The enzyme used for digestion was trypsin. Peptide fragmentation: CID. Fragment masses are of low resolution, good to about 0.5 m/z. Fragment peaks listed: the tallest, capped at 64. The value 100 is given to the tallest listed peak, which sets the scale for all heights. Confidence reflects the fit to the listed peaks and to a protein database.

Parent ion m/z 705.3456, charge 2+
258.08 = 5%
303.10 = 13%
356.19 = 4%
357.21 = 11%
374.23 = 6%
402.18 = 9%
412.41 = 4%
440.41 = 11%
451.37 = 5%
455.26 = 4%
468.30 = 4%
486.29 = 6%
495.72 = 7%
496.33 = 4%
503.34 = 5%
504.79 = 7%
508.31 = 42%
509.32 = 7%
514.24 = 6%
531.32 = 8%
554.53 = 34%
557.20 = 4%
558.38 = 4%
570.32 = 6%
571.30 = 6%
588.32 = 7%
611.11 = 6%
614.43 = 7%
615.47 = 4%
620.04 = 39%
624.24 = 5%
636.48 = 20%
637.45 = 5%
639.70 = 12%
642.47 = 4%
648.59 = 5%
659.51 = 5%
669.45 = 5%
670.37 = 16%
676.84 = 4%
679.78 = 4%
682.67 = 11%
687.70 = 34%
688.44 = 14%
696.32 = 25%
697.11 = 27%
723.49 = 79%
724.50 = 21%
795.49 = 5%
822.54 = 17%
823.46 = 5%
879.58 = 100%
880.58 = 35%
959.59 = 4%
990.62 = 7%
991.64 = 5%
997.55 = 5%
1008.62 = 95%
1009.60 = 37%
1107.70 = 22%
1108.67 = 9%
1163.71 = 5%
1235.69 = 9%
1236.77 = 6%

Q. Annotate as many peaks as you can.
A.
451.37,y3
508.31,y4
636.48,y5
723.49,y6
822.54,y7
879.58,y8
440.41,y8^2
1008.62,y9
1107.70,y10
554.53,y10^2
620.04,y11^2
303.10,b3
402.18,b4
531.32,b5
588.32,b6
959.59,b10
1235.69,b12
990.62,y9-18
514.24,b5-17
570.32,b6-18
669.45,b7-18
670.37,b7-17
374.23,a4
503.34,a5
659.51,a7
696.32,precursor-18^2
509.32,y4 13C
637.45,y5 13C
724.50,y6 13C
823.46,y7 13C
880.58,y8 13C
1009.60,y9 13C
1108.67,y10 13C
1236.77,b12 13C

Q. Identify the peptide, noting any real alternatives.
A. GNMVEGVSKGFER, probability 0.99

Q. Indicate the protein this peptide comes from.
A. Large ribosomal subunit protein uL6 (rplF, P46898), residues 74 to 86.